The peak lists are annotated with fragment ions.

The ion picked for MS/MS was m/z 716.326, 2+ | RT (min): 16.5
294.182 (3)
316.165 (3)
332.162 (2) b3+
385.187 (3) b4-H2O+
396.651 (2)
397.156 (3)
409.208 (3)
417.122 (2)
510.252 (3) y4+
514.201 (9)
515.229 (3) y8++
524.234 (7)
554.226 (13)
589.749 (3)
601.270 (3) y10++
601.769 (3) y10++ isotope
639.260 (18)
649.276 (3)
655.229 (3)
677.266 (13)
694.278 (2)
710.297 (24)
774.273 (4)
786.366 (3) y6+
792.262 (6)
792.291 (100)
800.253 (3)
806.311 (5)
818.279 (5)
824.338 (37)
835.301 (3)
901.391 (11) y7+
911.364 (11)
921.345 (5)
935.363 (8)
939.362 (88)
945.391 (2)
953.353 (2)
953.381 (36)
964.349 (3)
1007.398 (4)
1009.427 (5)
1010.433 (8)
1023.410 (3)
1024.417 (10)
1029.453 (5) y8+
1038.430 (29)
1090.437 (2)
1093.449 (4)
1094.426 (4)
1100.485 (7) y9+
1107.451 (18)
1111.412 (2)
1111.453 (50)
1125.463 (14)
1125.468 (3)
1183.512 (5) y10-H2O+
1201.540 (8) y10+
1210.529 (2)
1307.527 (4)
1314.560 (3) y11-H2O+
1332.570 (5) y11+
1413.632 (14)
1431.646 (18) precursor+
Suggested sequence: VMTAQDFEEFSK - highly likely, 90%
PTMs: none
Formula: C63H94N14O22S
Calculated mass: 1430.6388 Da
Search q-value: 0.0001
From protein: SAGA complex subunit ADA2 (ADA2, Q02336)
Neutral mass: 1430.637 Da
Residues whose order the peaks leave open: F7-E8, E9-K12

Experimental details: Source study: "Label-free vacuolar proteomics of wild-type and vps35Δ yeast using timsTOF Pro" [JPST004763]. The sample analysed here came from Saccharomyces cerevisiae. Experimental condition: strain: BY4741; material: isolated vacuoles; genotype: vps35 deletion; time: stationary phase. Protease used: trypsin. Spectra were acquired on timsTOF Pro.